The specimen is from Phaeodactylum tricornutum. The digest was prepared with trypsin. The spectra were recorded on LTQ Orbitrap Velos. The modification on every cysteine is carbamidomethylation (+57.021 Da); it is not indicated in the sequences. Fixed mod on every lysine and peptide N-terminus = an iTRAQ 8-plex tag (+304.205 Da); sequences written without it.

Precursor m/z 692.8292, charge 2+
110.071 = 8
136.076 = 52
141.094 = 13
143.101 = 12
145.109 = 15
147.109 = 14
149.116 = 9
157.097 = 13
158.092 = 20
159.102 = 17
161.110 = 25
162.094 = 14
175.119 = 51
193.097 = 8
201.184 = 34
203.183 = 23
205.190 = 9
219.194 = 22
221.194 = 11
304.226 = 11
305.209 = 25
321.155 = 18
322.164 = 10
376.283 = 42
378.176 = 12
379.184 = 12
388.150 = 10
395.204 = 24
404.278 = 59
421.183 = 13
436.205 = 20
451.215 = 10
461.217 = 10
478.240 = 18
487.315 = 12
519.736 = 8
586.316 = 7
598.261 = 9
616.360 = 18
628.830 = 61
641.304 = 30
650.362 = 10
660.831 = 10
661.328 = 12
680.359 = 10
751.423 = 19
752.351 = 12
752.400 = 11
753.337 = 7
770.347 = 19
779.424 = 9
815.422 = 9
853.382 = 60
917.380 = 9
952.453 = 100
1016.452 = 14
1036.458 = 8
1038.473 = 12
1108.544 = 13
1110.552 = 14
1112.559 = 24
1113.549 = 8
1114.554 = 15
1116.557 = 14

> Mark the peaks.
175.119 -> y1; 395.204 -> y3; 404.278 -> b1; 680.359 -> b3; 158.092 -> y1-17; 321.155 -> y2-17; 378.176 -> y3-17; 478.240 -> y4-64; 641.304 -> y5-64; 770.347 -> y6-64; 917.380 -> y7-64; 487.315 -> b2-64; 616.360 -> b3-64; 779.424 -> b4-64; 376.283 -> a1; 660.831 -> precursor-64(2+); 136.076 -> imm. Y; 661.328 -> precursor-64(2+) iso1

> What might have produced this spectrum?
1) VM[Oxidation]EYM[Oxidation]GYR, probability 0.98

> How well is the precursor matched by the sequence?
Computed m/z 692.8308, giving -2.2 ppm error.